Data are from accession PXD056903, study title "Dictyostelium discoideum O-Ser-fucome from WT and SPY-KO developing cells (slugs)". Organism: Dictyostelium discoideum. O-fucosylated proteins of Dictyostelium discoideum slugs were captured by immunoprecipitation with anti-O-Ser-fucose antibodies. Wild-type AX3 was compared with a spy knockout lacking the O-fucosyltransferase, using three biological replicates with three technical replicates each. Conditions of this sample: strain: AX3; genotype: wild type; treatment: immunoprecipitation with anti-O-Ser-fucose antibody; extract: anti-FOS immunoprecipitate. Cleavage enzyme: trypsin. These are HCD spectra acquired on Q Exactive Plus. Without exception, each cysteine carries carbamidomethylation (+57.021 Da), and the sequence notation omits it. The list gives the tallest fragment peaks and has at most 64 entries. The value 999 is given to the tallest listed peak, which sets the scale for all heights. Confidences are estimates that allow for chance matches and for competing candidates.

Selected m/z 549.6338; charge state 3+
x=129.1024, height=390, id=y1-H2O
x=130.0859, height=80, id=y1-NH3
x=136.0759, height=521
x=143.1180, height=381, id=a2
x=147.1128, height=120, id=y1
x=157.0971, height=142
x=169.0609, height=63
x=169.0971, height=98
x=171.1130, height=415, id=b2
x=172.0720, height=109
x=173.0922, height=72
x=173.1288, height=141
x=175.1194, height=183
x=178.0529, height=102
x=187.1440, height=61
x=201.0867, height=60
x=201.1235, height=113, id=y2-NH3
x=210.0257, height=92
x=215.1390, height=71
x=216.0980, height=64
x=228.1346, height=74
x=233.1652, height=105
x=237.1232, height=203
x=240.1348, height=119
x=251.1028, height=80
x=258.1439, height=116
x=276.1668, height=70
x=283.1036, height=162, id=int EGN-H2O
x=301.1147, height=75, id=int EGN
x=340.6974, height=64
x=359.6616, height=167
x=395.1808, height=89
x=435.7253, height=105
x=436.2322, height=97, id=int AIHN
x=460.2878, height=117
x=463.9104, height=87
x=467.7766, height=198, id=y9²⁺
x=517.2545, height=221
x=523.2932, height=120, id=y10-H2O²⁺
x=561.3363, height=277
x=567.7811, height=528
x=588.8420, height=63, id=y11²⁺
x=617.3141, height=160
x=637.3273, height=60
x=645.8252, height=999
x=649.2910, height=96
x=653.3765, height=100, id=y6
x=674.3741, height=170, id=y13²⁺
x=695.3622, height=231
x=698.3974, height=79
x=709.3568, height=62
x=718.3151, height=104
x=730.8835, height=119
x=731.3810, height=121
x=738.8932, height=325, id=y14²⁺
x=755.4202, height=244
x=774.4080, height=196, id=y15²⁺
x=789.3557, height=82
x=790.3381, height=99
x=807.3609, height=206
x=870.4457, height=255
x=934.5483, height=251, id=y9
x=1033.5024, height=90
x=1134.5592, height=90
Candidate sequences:
1) VAEGNIEPAIHNALAK | 0.90
Theoretical neutral mass: 1645.8788 Da
Error: +0.5 ppm
Share of listed intensity explained: 31%
Backbone bonds with an ion: 7 of 15
Protein: Clathrin heavy chain (chcA, P25870)
Residues: 867-882
Measured neutral mass: 1645.880 Da
Order not fixed by the main ion series: G4-N5, I6-E7, P8-I10, H11-A15